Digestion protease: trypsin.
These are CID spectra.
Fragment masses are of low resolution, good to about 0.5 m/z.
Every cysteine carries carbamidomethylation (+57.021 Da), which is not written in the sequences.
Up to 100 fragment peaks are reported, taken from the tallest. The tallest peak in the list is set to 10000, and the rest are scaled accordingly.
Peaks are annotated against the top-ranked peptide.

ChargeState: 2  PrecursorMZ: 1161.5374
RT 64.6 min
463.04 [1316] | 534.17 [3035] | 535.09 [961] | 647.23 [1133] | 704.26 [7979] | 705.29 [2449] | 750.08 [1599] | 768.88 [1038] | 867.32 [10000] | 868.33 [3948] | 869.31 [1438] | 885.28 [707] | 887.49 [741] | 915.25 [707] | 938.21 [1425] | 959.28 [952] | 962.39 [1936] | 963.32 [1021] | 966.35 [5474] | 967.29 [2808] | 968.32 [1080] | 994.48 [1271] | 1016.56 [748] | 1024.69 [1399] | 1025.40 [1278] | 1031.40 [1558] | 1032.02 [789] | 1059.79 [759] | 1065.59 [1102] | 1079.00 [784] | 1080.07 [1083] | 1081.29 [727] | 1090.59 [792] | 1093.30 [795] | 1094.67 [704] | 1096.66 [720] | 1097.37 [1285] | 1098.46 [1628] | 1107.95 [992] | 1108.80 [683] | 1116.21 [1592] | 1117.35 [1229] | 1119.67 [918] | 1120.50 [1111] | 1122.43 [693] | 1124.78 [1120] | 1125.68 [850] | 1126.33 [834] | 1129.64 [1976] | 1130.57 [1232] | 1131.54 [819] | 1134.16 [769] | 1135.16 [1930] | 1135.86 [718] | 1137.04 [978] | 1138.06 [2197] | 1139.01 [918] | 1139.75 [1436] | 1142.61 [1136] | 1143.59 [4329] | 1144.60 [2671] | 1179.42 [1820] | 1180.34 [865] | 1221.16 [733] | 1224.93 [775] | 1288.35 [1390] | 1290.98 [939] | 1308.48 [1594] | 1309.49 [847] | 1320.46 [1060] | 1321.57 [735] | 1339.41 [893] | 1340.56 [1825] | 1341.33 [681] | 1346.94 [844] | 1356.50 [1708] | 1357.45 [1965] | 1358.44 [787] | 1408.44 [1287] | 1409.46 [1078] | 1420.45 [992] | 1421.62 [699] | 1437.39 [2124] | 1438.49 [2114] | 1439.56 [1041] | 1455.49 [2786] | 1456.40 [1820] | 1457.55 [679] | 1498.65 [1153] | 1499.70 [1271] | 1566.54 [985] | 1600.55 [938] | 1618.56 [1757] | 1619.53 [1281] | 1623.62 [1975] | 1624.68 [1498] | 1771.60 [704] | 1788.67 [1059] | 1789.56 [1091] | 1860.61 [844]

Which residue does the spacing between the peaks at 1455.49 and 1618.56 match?
Between the peaks lies a gap of 163.07, matching tyrosine (Y), for which the residue mass is 163.06.

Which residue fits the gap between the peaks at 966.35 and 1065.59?
The interval measures 99.24 and matches valine (V), residue mass 99.07.

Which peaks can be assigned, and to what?
y3 = 463.04, y4 = 534.17, y4 isotope = 535.09, y5 = 647.23, y6 = 704.26, y6 isotope = 705.29, y7 = 867.32, y7 isotope = 868.33, b8 = 885.28, y8 = 966.35, y8 isotope = 967.29, y18++ = 1031.40, y9 = 1065.59, y19-H2O++ = 1079.00, y10 = 1179.42, y10 isotope = 1180.34, y11 = 1308.48, y11 isotope = 1309.49, b12-NH3 = 1339.41, b12 = 1356.50, b13 = 1455.49, b13 isotope = 1456.40, y13 = 1566.54, b14-H2O = 1600.55, b14 = 1618.56, b14 isotope = 1619.53, y14 = 1623.62, y14 isotope = 1624.68, b16-NH3 = 1771.60, b16 = 1788.67, b16 isotope = 1789.56

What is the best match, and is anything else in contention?
1. FISSTYGEEENVVYGLAQCR: 0.99

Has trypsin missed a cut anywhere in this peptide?
Missed sites: 0.

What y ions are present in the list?
y3, y4, y5, y6, y7, y8, y9, y10, y11, y13, y14 and y18.